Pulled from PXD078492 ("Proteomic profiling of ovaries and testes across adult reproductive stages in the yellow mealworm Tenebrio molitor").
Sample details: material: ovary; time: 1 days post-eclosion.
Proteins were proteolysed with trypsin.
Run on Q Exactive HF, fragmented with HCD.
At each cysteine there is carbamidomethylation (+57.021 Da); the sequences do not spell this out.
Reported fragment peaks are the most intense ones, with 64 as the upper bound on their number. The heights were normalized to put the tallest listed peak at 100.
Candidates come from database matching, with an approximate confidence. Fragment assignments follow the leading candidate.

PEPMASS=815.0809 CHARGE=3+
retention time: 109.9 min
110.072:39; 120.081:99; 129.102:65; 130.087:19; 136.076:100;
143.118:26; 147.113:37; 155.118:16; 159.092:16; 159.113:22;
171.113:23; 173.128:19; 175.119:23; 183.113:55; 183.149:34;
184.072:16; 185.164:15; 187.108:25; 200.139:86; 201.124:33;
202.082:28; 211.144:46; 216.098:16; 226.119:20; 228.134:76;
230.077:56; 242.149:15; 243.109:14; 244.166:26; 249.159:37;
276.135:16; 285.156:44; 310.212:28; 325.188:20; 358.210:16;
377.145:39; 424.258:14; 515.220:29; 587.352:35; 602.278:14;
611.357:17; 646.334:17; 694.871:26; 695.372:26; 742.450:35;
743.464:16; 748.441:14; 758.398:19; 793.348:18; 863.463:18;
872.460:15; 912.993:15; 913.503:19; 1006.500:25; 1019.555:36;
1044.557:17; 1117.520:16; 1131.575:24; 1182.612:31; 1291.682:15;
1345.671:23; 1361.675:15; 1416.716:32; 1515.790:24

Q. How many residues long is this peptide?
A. Peptide length = 21 residues.

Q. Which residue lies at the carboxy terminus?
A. That is lysine (K).

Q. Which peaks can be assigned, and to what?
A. 147.113 y1 +K, 244.166 y2 +P, 358.210 y3 +N, 748.441 y6 +YVK, 863.463 y7 +D, 1019.555 y9 +GV, 1182.612 y10 +Y, 1345.671 y11 +Y, 1416.716 y12 +A, 1515.790 y13 +V, 758.398 y13++, 912.993 y16++ +PLV, 230.077 b2 +ND, 377.145 b3 +F, 129.102 y1-H2O, 130.087 y1-NH3, 202.082 a2, 310.212 PLV internal, 325.188 NPL internal, 424.258 NPLV internal, 120.081 F immonium, 136.076 Y immonium

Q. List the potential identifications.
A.
* NDFQNPLVVAYYGVDYVKNPK	high, 99%

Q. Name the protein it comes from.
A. Xaa-Pro dipeptidase (GEV33_007111, A0A8J6HBC0), residues 248 to 268.

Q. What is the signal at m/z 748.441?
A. What appears at m/z 748.441 is y6, namely the last 6 residues (YVKNPK), charge 1+.